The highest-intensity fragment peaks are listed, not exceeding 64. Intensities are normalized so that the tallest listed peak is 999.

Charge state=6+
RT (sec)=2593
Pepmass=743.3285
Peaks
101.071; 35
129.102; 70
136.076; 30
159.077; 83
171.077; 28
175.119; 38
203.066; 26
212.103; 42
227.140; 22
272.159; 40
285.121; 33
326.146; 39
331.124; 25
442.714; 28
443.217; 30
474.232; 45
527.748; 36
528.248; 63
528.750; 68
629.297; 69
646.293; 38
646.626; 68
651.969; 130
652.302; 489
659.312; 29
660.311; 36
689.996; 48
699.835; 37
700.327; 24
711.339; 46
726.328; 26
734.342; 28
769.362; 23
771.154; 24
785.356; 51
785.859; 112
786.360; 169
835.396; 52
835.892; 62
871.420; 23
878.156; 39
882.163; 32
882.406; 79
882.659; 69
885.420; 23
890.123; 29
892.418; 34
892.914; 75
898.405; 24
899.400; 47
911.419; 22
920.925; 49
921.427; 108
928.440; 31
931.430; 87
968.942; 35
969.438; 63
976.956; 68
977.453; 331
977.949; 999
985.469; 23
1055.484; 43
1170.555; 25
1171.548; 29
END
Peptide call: SDQC[+57.0215]NPNNPSYQGHQTGYTGTGTKPDLDNHGNQKNPNNER
Estimated probability: 60%
Measured neutral mass: 4453.927 Da
Marked peaks: 101.071 = immonium Q; 136.076 = immonium Y; 175.119 = y1; 203.066 = b2; 331.124 = b3; 629.297 = y5; 711.339 = y12^2; 726.328 = y6-NH3; 769.362 = y21^3; 931.430 = y16^2; 1170.555 = y10; 1171.548 = y10 iso1

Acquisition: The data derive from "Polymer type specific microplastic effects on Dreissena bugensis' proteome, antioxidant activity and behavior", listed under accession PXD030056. The material is from Dreissena rostriformis bugensis. Digestive gland lysed in urea/thiourea/CHAPS buffer, sonicated, reduced, alkylated and trypsin-digested in solution; nano-LC on PepMap C18 (50 cm) with 170 min gradient; Q Exactive HF-X data-dependent acquisition, top 15. Recorded for this sample: material: digestive gland. Protease used: trypsin. Instrument used: Q Exactive HF-X.